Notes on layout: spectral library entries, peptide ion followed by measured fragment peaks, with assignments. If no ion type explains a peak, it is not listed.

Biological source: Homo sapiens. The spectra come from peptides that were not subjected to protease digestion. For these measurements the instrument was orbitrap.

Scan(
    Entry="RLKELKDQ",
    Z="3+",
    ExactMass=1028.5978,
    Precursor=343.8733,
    ions=[
    (130.05,410,"y1-NH3"),
    (147.08,165,"y1"),
    (242.20,757,"a2"),
    (245.08,99,"y2-NH3"),
    (255.16,255,"b4-H2O++"),
    (262.10,150,"y2"),
    (270.19,848,"b2"),
    (357.21,141,"LKD internal"),
    (381.26,191,"b3-NH3"),
    (390.20,416,"y3"),
    (398.29,639,"b3"),
    (486.26,94,"y4-NH3"),
    (499.33,500,"a4"),
    (503.28,279,"y4"),
    (509.32,129,"b4-H2O"),
    (510.31,96,"b4-NH3"),
    (527.33,999,"b4"),
    (612.42,637,"a5"),
    (640.42,468,"b5"),
    (768.51,172,"b6"),
    (865.53,192,"b7-H2O"),
    (883.54,354,"b7")
]
)
Assignment confidence: 0.99